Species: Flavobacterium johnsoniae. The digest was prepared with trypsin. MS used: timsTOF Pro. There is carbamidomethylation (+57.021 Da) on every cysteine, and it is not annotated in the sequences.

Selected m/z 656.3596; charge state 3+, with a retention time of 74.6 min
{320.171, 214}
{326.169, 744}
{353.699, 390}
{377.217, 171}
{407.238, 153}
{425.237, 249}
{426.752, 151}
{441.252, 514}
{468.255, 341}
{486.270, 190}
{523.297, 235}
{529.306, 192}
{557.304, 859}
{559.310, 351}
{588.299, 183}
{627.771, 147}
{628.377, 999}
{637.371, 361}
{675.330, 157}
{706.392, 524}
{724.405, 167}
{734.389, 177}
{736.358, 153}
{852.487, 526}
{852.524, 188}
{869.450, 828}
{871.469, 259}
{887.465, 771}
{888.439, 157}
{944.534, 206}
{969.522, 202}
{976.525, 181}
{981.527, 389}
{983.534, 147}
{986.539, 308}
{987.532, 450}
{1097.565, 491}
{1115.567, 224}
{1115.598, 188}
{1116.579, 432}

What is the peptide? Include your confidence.
RLESAVPVEVYSPVFFK
Confidence: firm, 99%

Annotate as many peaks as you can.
[(320.171, "b6-NH3²⁺"), (326.169, "int. PVE"), (353.699, "y6-H2O²⁺"), (377.217, "b7²⁺"), (425.237, "int. VPVE"), (426.752, "b8²⁺"), (441.252, "y3"), (468.255, "b4-H2O"), (486.270, "b4"), (523.297, "y4-NH3"), (557.304, "b5"), (637.371, "y5"), (706.392, "y6-H2O"), (724.405, "y6"), (852.487, "b8"), (869.450, "y7-H2O"), (887.465, "y7"), (969.522, "y8-NH3"), (981.527, "b9"), (986.539, "y8"), (1097.565, "y9-H2O"), (1115.567, "y9")]

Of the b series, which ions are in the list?
b4, b5, b7, b8 and b9.

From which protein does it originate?
TonB-dependent receptor, plug (Fjoh_0928, A5FLE9), residues 115 to 131.

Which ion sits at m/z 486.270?
m/z 486.270 is b4: the first 4 residues (RLES), charge 1+.